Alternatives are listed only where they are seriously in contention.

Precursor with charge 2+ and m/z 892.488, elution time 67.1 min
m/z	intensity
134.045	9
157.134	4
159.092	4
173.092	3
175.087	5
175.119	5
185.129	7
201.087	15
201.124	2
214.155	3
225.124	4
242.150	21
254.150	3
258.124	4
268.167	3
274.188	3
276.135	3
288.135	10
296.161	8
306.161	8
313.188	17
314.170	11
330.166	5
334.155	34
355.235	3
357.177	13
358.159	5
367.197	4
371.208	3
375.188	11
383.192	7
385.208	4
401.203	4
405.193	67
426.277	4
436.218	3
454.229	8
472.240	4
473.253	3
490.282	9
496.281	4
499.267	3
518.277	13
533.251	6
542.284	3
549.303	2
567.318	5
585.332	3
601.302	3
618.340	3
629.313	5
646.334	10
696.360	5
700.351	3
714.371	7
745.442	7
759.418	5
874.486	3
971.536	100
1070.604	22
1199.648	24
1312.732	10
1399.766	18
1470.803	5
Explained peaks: [(157.134, "int AL-CO"), (173.092, "a2"), (175.119, "y1"), (185.129, "int AL"), (201.087, "b2"), (201.124, "int SL"), (274.188, "y2"), (296.161, "b3-H2O"), (314.170, "b3"), (330.166, "int SLE"), (367.197, "b4-H2O"), (383.192, "int VPEG"), (385.208, "b4"), (401.203, "int ASLE"), (454.229, "b5-H2O"), (472.240, "b5"), (567.318, "b6-H2O"), (696.360, "b7-H2O"), (714.371, "b7"), (745.442, "y7"), (874.486, "y8"), (971.536, "y9"), (1070.604, "y10"), (1199.648, "y11"), (1312.732, "y12"), (1399.766, "y13"), (1470.803, "y14")]
Ranked matches:
1. EALASLEVPEGMGLIVR | very high
Modified residues: none | Chemical formula: C78H134N20O25S | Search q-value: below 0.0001 | Taxon: Photorhabdus laumondii | Measured neutral mass: 1782.961 Da | Residues the ladder does not order: E1-A2, G11-I15

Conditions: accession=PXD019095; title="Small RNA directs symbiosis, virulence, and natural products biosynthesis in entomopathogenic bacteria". Biological source: Photorhabdus laumondii. Protease: trypsin. Analysis was carried out on Q Exactive.